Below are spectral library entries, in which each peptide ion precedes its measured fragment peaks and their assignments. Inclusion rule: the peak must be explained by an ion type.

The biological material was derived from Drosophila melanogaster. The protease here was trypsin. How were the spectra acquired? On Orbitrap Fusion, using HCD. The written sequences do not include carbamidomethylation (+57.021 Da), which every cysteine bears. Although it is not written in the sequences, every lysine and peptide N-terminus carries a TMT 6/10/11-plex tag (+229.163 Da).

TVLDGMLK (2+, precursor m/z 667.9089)
230.170[100%](tag ion)  303.222[22%](a1+)  331.217[60%](b1+)  376.275[50%](y1+)  402.290[19%](a2+)  412.275[6%](b2-H2O+)  430.285[46%](b2+)  489.359[27%](y2+)  515.375[7%](a3+)  543.369[22%](b3+)
620.399[9%](y3+)  658.396[81%](b4+)  677.420[89%](y4+)  715.417[28%](b5+)  792.447[36%](y5+)  818.463[20%](a6+)  846.458[39%](b6+)  905.531[32%](y6+)  931.549[4%](a7+)  959.541[19%](b7+)
1004.599[24%](y7+)
P(correct): 99%

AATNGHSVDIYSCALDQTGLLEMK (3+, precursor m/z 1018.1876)
110.071[48%](imm(H))  136.075[8%](imm(Y))  230.170[36%](tag ion)  319.106[7%](int. SCA)  376.275[36%](y1+)  391.211[21%](b6++)  425.722[18%](b7-H2O++)  434.727[24%](b7++)  507.317[25%](y2+)  532.770[7%](b9-H2O++)
533.266[11%](b9-NH3++)  541.774[100%](b9++)  598.315[33%](b10++)  636.359[20%](y3+)  644.355[28%](b5+)  679.849[14%](b11++)  714.360[9%](b12-H2O++)  749.442[21%](y4+)  781.415[8%](b6+)  868.450[8%](b7+)
919.549[22%](y6+)  967.513[7%](b8+)  1020.596[12%](y7+)  1034.522[8%](y16-H2O++)  1082.545[12%](b9+)  1177.625[7%](b10-H2O+)  1195.627[9%](b10+)
P(correct): 99%

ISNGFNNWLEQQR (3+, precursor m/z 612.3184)
120.081[100%](imm(F))  158.092[13%](y1-NH3+)  159.091[80%](imm(W))  175.119[43%](y1+)  230.170[29%](tag ion)  286.151[14%](y2-NH3+)  303.178[10%](y2+)  315.259[10%](a1+)  343.255[21%](b1+)  414.210[10%](y3-NH3+)
430.286[18%](b2+)  431.236[29%](y3+)  544.329[21%](b3+)  560.279[62%](y4+)  573.354[12%](a4+)  601.351[84%](b4+)  673.362[52%](y5+)  720.426[18%](a5+)  748.420[23%](b5+)  859.441[22%](y6+)
862.459[30%](b6+)  948.512[9%](a7+)  959.479[11%](b7-NH3+)  973.487[12%](y7+)  976.507[22%](b7+)
P(correct): 99%

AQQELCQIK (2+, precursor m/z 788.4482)
230.170[100%](tag ion)  273.212[28%](a1+)  376.276[60%](y1+)  429.265[28%](b2+)  557.327[26%](b3+)  600.395[18%](y3-NH3+)  658.371[18%](a4+)  686.367[68%](b4+)  777.449[41%](y4+)  779.937[24%](prec-NH3++)
799.449[22%](b5+)  890.534[38%](y5+)  959.480[43%](b6+)  1019.576[19%](y6+)  1087.542[40%](b7+)  1200.617[28%](b8+)
P(correct): 99%